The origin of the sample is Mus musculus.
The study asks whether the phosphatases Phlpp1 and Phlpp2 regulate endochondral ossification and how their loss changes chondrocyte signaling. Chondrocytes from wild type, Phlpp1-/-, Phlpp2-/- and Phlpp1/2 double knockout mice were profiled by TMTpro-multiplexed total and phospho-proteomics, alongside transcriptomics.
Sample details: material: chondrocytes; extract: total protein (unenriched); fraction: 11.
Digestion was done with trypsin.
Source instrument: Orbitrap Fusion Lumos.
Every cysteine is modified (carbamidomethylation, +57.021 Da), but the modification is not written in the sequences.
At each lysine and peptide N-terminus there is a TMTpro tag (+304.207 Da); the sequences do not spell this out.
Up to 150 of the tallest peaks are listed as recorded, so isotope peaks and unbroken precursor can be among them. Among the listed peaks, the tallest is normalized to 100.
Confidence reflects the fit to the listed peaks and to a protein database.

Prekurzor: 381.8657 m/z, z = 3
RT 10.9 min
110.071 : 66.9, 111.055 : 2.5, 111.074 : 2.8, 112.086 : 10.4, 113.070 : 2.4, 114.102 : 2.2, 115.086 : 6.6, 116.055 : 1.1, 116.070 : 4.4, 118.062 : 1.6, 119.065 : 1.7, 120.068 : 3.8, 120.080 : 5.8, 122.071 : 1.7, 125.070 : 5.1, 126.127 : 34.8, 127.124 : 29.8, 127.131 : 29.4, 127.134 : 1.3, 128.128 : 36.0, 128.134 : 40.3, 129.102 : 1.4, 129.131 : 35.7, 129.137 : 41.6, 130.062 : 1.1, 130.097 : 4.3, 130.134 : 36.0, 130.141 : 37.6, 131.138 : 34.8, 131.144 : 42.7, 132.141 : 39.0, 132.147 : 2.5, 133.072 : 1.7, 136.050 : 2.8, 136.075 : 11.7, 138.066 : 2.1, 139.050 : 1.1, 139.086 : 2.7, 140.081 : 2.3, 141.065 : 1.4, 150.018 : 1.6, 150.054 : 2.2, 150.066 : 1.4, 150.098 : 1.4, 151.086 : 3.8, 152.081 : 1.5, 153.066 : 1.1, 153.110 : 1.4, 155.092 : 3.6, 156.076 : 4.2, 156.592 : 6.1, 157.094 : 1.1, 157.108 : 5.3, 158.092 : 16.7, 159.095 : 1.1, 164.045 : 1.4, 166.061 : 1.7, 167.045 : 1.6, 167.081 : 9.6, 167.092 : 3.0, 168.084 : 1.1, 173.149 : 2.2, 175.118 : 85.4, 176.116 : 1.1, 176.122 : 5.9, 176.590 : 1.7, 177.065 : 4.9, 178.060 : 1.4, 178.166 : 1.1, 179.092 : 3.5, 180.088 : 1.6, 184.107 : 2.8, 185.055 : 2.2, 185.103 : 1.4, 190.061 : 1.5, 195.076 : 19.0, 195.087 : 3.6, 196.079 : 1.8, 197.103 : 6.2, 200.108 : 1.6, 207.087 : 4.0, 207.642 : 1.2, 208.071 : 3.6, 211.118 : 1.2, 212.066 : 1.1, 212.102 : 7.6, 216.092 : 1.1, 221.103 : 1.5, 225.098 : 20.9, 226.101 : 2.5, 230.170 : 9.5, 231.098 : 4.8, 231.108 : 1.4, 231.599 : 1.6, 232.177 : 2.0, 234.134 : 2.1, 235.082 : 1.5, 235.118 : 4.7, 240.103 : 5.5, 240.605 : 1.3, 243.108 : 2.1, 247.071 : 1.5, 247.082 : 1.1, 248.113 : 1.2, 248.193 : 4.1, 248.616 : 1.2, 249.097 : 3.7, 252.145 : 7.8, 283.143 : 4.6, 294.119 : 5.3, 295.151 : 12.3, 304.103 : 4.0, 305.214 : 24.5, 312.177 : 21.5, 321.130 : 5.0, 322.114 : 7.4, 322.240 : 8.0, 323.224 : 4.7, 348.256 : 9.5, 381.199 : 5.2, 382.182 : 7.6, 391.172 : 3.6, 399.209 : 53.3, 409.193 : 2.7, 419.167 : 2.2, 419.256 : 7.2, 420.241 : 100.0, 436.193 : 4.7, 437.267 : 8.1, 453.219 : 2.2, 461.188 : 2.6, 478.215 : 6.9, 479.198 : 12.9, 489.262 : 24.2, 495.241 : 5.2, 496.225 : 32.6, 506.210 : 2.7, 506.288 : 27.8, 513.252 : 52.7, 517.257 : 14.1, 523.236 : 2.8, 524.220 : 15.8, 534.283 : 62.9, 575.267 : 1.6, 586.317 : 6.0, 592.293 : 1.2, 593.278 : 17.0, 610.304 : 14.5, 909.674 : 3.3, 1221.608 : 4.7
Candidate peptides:
1) DNPNSHR: 99%
Formula: C40[13C]7H75N15[15N]2O16 | Theoretical neutral mass: 1142.5753 Da | Error: -0.0 ppm | Intensity explained: 74% | Bond coverage: 6 of 6 | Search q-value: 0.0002 | Protein: Laminin subunit beta-2 (Lamb2, Q61292) | Precursor neutral mass: 1142.575 Da | Order taken from the database: none
Fragment annotation: Imm-H 110.071; Imm-H isotope 111.074; Imm-R-NH3 112.086; tag reporter 126.127; tag reporter 127.124; tag reporter 127.131; tag reporter 127.134; tag reporter 128.128; tag reporter 128.134; tag reporter 129.131; tag reporter 129.137; tag reporter 130.134; tag reporter 130.141; tag reporter 131.138; tag reporter 131.144; tag reporter 132.141; tag reporter 132.147; y2^2+ 156.592; y2^2+ isotope 157.094; y1-H2O 157.108; y1-NH3 158.092; y1-NH3 isotope 159.095; y1 175.118; y1 isotope 176.122; internal-NP-CO 184.107; internal-SH-CO 197.103; y3^2+ 200.108; internal-SH-H2O 207.087; internal-NP 212.102; internal-SH 225.098; internal-SH isotope 226.101; y4-NH3^2+ 248.616; y2-NH3 295.151; cleaved tag 305.214; y2 312.177; y3-H2O 381.199; y3 399.209; b1 420.241; internal-PNSH 436.193; y4-H2O 495.241; y4-NH3 496.225; a2 506.288; y4 513.252; b2-NH3 517.257; b2 534.283; y5-H2O 592.293; y5-NH3 593.278; y5 610.304